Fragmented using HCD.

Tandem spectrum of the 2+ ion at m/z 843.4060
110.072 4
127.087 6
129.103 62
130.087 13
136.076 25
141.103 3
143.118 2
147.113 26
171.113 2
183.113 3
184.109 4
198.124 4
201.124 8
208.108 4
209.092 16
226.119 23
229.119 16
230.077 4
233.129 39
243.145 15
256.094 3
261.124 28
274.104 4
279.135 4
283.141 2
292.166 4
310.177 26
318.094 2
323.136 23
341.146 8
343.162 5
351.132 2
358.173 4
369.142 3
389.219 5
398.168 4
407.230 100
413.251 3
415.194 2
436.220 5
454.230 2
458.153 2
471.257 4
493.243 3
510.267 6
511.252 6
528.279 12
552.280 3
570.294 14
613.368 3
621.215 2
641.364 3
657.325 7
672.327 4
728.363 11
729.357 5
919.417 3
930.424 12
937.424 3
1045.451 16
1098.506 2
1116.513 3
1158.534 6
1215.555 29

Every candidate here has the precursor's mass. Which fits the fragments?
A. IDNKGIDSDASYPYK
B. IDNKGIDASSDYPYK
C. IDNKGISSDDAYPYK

Option A.

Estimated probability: 0.99
Peak labels: 129.103 = y1-H2O, 130.087 = y1-NH3, 136.076 = imm Y, 143.118 = internal GI-CO, 147.113 = y1, 171.113 = internal GI, 201.124 = a2, 229.119 = b2, 230.077 = internal DN, 233.129 = internal YP-CO, 243.145 = internal NK, 256.094 = internal SDA-H2O, 261.124 = internal YP, 274.104 = internal SDA, 292.166 = y2-H2O, 310.177 = y2, 318.094 = internal DSD, 343.162 = b3, 358.173 = internal DNK, 389.219 = y3-H2O, 407.230 = y3, 413.251 = internal NKGI, 415.194 = internal DNKG, 454.230 = b4-NH3, 471.257 = b4, 510.267 = b5-H2O, 511.252 = b5-NH3, 528.279 = b5, 552.280 = y4-H2O, 570.294 = y4, 613.368 = a6, 641.364 = b6, 657.325 = y5, 672.327 = y12²⁺, 728.363 = y6, 729.357 = y13²⁺, 930.424 = y8, 1045.451 = y9, 1098.506 = b11-H2O, 1116.513 = b11, 1158.534 = y10, 1215.555 = y11